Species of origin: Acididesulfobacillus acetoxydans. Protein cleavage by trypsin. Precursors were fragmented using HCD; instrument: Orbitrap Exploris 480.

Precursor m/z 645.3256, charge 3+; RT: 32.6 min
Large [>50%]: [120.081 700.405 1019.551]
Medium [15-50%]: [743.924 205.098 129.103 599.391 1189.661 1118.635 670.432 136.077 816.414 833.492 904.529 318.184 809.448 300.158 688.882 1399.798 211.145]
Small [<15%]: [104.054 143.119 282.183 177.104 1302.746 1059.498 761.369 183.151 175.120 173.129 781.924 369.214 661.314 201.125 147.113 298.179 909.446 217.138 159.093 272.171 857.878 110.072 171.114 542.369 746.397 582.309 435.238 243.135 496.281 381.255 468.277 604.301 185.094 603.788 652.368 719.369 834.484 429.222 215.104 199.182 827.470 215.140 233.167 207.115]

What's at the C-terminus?
Residue: arginine (R).

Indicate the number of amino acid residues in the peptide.
16 amino acid residues.

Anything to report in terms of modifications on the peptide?
No modification to report.

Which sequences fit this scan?
ADLITVDFDQPHFYPR
How sure: firm, 99%

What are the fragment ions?
120.081 = imm. F; 136.077 = imm. Y; 816.414 = y6; 300.158 = b3; 1059.498 = y8; 761.369 = y12++; 175.120 = y1; 661.314 = y10++; 272.171 = y2; 110.072 = imm. H; 582.309 = y4; 435.238 = y3; 496.281 = b5-H2O; 603.788 = y9++; 719.369 = y5

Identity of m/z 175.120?
At m/z 175.120: y1, corresponding to the last residue (R), charge 1+.

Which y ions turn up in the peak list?
y1, y2, y3, y4, y5, y6, y8, y9, y10 and y12.

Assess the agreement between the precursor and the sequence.
That is an error of +9.3 ppm, since the calculated m/z is 645.3196.

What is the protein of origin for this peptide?
5-methylthioadenosine/S-adenosylhomocysteine deaminase (mtaD, A0A8S0W4Z5), residues 361 to 376.